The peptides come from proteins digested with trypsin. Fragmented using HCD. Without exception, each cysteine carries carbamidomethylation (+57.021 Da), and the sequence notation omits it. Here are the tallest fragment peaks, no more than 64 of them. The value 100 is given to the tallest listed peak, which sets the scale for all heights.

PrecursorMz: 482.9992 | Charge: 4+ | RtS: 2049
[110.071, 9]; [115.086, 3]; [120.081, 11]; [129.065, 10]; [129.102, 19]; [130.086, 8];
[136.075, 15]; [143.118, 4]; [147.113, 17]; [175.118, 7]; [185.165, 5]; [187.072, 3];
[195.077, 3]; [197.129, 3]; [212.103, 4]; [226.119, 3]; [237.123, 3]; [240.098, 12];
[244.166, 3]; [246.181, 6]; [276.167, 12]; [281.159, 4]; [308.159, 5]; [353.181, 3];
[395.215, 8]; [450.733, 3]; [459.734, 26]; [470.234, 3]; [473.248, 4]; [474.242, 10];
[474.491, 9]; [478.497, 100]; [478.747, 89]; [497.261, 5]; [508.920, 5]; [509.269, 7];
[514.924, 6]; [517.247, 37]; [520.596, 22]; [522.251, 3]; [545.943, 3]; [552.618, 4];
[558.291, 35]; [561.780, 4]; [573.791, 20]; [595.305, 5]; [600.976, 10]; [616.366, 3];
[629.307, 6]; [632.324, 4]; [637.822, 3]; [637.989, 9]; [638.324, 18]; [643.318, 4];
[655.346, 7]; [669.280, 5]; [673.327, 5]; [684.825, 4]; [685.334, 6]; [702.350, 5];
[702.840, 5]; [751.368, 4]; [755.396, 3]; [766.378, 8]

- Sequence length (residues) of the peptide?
  Number of residues: 15.

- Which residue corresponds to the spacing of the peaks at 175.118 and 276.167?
  Taking the difference yields 101.049, in agreement with threonine (T), residue mass 101.048.

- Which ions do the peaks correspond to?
  y(1) (175.118), b(2)-NH3 (240.098), y(2) (276.167), y(4)(2+) (281.159), b(3)-NH3 (353.181), y(6)(2+) (395.215), y(7)-H2O(2+) (450.733), y(7)(2+) (459.734), p-H2O(4+) (478.497), p-NH3(4+) (478.747), b(8)-H2O(2+) (497.261), y(8)(2+) (517.247), y(12)(3+) (520.596), y(13)(3+) (558.291), b(9)-H2O(2+) (561.780), y(9)(2+) (573.791), y(14)(3+) (600.976), y(10)-NH3(2+) (629.307), y(10)(2+) (637.822), b(5)-NH3 (638.324), b(5) (655.346), y(5)-NH3 (673.327), y(11)(2+) (702.350), b(6)-NH3 (766.378)

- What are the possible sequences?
  QQLREQLDEVERETR (0.99)

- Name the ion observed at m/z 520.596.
  The peak at m/z 520.596 belongs to y(12)(3+), i.e. the last 12 residues (REQLDEVERETR), charge 3+.

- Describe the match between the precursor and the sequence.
  Theoretical m/z 483.0001; mass error -1.8 ppm.

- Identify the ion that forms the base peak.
  The signal at m/z 478.497 is annotated p-H2O(4+): the whole peptide after loss of water.